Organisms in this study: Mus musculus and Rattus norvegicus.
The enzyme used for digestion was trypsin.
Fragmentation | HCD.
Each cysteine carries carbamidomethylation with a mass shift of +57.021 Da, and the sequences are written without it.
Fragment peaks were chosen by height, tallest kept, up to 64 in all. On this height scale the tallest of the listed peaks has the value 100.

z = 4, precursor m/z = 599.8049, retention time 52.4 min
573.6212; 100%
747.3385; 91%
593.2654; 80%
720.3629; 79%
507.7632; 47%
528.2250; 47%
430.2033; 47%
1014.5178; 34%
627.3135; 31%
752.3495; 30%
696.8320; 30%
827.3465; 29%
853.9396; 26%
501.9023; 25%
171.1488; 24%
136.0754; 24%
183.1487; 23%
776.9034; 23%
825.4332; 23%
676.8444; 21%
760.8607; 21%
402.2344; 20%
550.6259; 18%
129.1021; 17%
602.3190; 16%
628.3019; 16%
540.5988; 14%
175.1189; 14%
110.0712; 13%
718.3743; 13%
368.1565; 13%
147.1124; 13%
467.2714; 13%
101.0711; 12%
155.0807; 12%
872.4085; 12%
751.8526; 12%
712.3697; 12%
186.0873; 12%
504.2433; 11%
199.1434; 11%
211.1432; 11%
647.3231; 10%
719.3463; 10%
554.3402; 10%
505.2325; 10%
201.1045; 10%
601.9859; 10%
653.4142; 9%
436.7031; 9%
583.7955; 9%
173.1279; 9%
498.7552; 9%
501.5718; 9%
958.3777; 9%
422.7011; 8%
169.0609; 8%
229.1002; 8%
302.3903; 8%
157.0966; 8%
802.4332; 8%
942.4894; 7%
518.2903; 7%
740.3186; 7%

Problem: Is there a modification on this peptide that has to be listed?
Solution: Negative.

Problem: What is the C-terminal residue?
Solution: Residue: lysine (K).

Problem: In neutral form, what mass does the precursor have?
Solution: Neutral mass = 4 × (m/z − 1.00728) = 2395.190 Da.

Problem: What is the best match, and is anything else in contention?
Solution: RASDYPGPLSVSSHSRPEAPGTK
Assignment confidence: 0.99
Could also be: none

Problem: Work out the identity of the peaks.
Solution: 747.34 [b7] | 593.27 [b5] | 720.36 [y14 2+] | 430.20 [b4] | 627.31 [y12 2+] | 853.94 [y17 2+] | 136.08 [imm Y] | 183.15 [int PL-CO] | 776.90 [y15 2+] | 825.43 [y16 2+] | 676.84 [y13 2+] | 402.23 [y4] | 550.63 [y16 3+] | 129.10 [y1-H2O] | 602.32 [y6] | 110.07 [imm H] | 147.11 [y1] | 155.08 [int PG] | 211.14 [int PL] | 719.35 [b14-NH3 2+] | 601.99 [y18 3+] | 583.80 [y11 2+] | 422.70 [b8 2+] | 942.49 [y9]